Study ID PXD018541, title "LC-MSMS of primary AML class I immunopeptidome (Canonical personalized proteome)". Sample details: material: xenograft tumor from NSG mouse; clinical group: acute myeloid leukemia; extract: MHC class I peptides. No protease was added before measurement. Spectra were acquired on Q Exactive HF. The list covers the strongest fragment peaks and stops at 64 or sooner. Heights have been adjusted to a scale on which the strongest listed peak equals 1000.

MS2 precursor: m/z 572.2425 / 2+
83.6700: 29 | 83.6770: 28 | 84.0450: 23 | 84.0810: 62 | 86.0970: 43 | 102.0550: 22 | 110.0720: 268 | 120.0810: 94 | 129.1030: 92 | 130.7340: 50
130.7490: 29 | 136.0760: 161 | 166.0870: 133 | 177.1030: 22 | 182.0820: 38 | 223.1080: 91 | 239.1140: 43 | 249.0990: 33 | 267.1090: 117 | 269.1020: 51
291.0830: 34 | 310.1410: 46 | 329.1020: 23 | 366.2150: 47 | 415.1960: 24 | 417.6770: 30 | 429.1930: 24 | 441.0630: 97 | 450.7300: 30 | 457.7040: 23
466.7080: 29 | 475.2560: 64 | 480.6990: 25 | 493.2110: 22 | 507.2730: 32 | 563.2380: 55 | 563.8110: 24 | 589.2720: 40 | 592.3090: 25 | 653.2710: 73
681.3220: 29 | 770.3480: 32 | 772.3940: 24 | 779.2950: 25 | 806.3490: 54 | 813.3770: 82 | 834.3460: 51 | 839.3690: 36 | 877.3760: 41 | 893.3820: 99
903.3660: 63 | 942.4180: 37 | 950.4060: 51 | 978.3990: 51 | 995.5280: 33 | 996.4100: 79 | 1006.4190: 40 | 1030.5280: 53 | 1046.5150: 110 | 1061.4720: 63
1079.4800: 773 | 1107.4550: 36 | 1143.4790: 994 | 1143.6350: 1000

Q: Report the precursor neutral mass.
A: (m/z − 1.00728) × 2 = 1142.470 Da.

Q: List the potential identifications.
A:
1) HEM[+15.9949]KEYSGF (firm, 99%)

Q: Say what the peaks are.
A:
prec: 1143.4790
imm H: 110.0720
imm Y: 136.0760
y1: 166.0870
b2: 267.1090
imm F: 120.0810
y2: 223.1080
y7-CH4SO: 813.3770
b5-H2O: 653.2710
b7-H2O: 903.3660
imm K-NH3: 84.0810
prec-H2O^2: 563.2380
a6: 806.3490
b6: 834.3460
a8: 950.4060
b8: 978.3990
y3: 310.1410
a2: 239.1140
y7: 877.3760
y8: 1006.4190
y8-CH4SO: 942.4180
b2-H2O: 249.0990
b6-CH4SO: 770.3480
b6^2: 417.6770
b8-H2O^2: 480.6990
imm E-H2O: 84.0450
imm E: 102.0550

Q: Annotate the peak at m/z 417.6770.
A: At m/z 417.6770 the ion is b6^2, which denotes the first 6 residues (HEMKEY), charge 2+.